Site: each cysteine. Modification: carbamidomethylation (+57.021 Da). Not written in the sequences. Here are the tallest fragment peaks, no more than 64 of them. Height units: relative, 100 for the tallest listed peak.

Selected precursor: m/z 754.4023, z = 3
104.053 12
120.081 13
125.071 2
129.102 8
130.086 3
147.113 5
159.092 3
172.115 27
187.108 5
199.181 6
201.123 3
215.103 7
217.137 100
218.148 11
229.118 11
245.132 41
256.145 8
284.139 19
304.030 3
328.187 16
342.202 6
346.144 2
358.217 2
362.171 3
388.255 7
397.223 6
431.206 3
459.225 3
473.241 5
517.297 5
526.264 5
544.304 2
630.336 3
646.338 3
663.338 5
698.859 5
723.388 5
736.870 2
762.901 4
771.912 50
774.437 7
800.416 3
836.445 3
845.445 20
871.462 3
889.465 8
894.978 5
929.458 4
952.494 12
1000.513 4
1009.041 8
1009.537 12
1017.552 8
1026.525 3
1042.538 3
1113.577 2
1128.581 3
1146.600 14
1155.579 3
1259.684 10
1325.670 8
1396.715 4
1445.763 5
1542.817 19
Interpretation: MLIDVFPWIEKDKEEGIAK (almost certain, 99%)
Monoisotopic mass: 2260.1813 Da
Mass error: +1.6 ppm
Share of listed intensity explained: 84%
Bonds covered: 16 of 18
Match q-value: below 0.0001
Precursor neutral mass: 2260.185 Da
Order taken from the database: M1-L2, G16-I17
What each peak is: M immonium at 104.05 | F immonium at 120.08 | y1-H2O at 129.10 | y1-NH3 at 130.09 | y1 at 147.11 | W immonium at 159.09 | int DV-CO at 187.11 | y2-NH3 at 201.12 | int DV at 215.10 | a2 at 217.14 | y2 at 218.15 | int ID at 229.12 | b2 at 245.13 | int PW-CO at 256.15 | int PW at 284.14 | int IDV at 328.19 | int LID at 342.20 | b3 at 358.22 | int DVF at 362.17 | y4 at 388.26 | int PWI at 397.22 | int FPW at 431.21 | int DVFP at 459.23 | b4 at 473.24 | y5 at 517.30 | int PWIE at 526.26 | y6 at 646.34 | y12 2+ at 723.39 | y13-H2O 2+ at 762.90 | y13 2+ at 771.91 | y7 at 774.44 | y14-H2O 2+ at 836.45 | y14 2+ at 845.45 | y8-H2O at 871.46 | y8 at 889.47 | y15 2+ at 894.98 | y16 2+ at 952.49 | y17 2+ at 1009.04 | y17 2+ isotope at 1009.54 | y9 at 1017.55 | y10-H2O at 1128.58 | y10 at 1146.60 | y11 at 1259.68 | y12 at 1445.76 | y13 at 1542.82

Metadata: Sample species: Helicobacter cinaedi CCUG 18818 = ATCC BAA-847. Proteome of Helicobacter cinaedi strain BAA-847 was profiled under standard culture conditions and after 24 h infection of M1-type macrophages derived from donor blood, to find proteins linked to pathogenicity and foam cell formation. Conditions of this sample: strain: ATCC BAA-847. Enzymatic digestion was performed using trypsin. The peptides were measured on Q Exactive HF.